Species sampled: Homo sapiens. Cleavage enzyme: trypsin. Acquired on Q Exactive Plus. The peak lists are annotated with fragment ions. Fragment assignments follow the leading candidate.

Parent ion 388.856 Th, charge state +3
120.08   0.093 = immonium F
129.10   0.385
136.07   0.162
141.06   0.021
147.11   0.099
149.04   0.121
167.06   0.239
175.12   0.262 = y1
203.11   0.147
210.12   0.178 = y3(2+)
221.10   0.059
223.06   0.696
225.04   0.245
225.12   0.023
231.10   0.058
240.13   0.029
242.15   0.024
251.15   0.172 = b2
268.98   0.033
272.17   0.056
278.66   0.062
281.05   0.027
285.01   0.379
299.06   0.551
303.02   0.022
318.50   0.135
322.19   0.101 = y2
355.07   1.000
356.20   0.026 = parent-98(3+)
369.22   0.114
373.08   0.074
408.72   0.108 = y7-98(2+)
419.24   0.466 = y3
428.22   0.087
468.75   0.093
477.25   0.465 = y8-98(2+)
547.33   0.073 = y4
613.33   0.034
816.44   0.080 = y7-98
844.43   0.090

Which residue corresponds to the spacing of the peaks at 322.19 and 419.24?
The gap comes to 97.05. The residue that fits is proline (P), residue mass 97.05.

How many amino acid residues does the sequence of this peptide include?
Its length is 9 residues.

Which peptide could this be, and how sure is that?
IHT(+79.97)GEKPFR
Probability: 90%
Other candidates: LHT(+79.97)GEKPFR 5%
Mass alone cannot separate the I and L versions.

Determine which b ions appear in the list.
b2.

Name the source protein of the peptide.
Zinc finger protein 148 (ZNF148, Q9UQR1), residues 220 to 228; number of other genes with the same peptide: 6.

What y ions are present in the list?
y1, y2, y3 and y4.